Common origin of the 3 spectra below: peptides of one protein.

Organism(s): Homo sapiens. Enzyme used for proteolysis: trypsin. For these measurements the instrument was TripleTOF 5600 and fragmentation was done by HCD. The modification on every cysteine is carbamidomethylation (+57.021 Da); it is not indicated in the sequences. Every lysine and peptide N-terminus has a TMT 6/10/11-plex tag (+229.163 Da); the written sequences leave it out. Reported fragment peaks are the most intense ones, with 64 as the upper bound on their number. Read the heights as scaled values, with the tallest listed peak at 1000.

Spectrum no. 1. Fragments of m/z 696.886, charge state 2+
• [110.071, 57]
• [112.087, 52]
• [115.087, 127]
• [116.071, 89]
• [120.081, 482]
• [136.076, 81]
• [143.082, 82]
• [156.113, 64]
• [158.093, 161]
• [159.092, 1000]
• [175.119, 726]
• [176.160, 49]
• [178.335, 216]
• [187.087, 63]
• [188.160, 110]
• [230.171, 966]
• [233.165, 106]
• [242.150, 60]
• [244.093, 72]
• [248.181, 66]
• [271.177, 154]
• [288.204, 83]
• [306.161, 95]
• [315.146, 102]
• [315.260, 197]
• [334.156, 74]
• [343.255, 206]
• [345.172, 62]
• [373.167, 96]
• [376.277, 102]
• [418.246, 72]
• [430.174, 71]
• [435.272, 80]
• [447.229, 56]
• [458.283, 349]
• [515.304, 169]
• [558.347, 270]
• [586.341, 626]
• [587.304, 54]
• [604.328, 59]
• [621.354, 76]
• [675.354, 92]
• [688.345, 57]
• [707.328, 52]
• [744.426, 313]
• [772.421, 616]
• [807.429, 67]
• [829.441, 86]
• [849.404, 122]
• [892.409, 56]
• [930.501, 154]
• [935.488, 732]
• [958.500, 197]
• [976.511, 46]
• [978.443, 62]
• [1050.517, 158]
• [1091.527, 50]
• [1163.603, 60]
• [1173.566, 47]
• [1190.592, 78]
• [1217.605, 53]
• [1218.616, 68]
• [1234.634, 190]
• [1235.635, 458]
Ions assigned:
159.092 imm(W)
230.171 tag ion
935.488 y7
175.119 y1
586.341 b4
772.421 b5
120.081 imm(F)
458.283 b2
744.426 a5
558.347 a4
343.255 b1
315.260 a1
958.500 b6
515.304 b3
158.093 y1-NH3
1050.517 y8
930.501 a6
271.177 y2-NH3
315.146 internal GAW
373.167 internal WW
306.161 internal WF-CO
288.204 y2
435.272 y3
621.354 y4
334.156 internal WF
418.246 y3-NH3
244.093 internal DGA
430.174 internal DGAW
807.429 y5
345.172 internal WW-CO
604.328 y4-NH3
112.087 imm(R-NH3)
Shortlist: {"LDGAWWFLR": "firm, 99%"}

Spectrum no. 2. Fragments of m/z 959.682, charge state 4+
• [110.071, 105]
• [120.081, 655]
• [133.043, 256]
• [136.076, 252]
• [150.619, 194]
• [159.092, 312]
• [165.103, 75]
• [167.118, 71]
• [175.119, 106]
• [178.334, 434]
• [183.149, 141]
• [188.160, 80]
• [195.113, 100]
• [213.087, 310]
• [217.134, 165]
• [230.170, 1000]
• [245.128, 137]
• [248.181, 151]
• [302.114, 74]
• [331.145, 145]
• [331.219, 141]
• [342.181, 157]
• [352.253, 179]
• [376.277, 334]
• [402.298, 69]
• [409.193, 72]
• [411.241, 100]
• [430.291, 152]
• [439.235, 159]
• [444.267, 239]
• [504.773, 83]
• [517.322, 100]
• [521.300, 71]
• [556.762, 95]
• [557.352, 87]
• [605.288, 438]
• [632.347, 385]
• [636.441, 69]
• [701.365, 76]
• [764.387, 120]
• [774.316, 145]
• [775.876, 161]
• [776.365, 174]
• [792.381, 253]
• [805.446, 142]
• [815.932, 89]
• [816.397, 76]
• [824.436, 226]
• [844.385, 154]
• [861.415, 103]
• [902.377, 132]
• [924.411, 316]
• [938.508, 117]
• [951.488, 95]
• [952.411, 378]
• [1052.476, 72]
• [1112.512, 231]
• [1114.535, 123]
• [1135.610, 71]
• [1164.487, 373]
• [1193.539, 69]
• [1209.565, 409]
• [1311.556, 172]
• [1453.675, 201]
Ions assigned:
230.170 tag ion
120.081 imm(F)
605.288 y11^2
1209.565 y11
632.347 b4
952.411 b6
1164.487 b8
924.411 a6
159.092 imm(W)
213.087 internal PD
133.043 imm(C(cam))
792.381 b5
1112.512 y10
1453.675 y13
1311.556 b9
217.134 internal PF-CO
775.876 y14^2
439.235 internal PPPF
342.181 internal PPF
430.291 b2
774.316 y7
331.145 internal CLG
331.219 b1
245.128 internal PF
902.377 y8
764.387 a5
175.119 y1
110.071 imm(H)
517.322 b3
195.113 internal PP
556.762 y10^2
302.114 internal WD
409.193 y4-NH3
167.118 internal PP-CO
402.298 a2
Shortlist: {"TVSDCCPDFWDFCLGVPPPFPPIQGCMHGGR": "good, 90%"}

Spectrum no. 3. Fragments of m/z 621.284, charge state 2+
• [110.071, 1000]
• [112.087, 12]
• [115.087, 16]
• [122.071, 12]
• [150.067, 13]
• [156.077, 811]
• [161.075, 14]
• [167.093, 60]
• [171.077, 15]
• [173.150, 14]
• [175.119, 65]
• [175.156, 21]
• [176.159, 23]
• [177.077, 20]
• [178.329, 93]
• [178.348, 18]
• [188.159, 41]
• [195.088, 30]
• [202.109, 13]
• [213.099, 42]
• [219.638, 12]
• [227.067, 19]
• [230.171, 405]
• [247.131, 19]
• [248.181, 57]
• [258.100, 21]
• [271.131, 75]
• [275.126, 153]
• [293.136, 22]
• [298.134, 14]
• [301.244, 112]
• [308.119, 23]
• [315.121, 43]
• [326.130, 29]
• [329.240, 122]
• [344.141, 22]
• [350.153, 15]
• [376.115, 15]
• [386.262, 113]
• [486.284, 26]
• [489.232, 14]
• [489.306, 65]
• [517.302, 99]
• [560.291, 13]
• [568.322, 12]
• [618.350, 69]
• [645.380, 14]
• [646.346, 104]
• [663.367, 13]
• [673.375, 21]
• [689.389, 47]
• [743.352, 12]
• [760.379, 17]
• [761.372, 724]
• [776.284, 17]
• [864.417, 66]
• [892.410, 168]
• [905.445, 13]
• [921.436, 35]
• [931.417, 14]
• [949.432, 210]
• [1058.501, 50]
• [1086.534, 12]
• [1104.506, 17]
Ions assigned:
110.071 imm(H)
156.077 y1
761.372 b5
230.171 tag ion
949.432 b7
892.410 b6
275.126 y2-H2O
329.240 b1
386.262 b2
301.244 a1
646.346 b4
517.302 b3
618.350 a4
864.417 a6
489.306 a3
167.093 internal GH-CO
921.436 a7
195.088 internal GH
326.130 internal MGH
293.136 y2
376.115 internal MED
350.153 y3
931.417 b7-H2O
743.352 b5-H2O
Shortlist: {"VGMEDMGHH": "firm, 99%"}

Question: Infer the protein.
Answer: Tubulointerstitial nephritis antigen-like (TINAGL1, Q9GZM7).

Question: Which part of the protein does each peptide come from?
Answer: TVSDCCPDFWDFCLGVPPPFPPIQGCMHGGR (80-110), LDGAWWFLR (275-283), VGMEDMGHH (459-467).

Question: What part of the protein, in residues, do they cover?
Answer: 49 of 467 residues, which is 10%.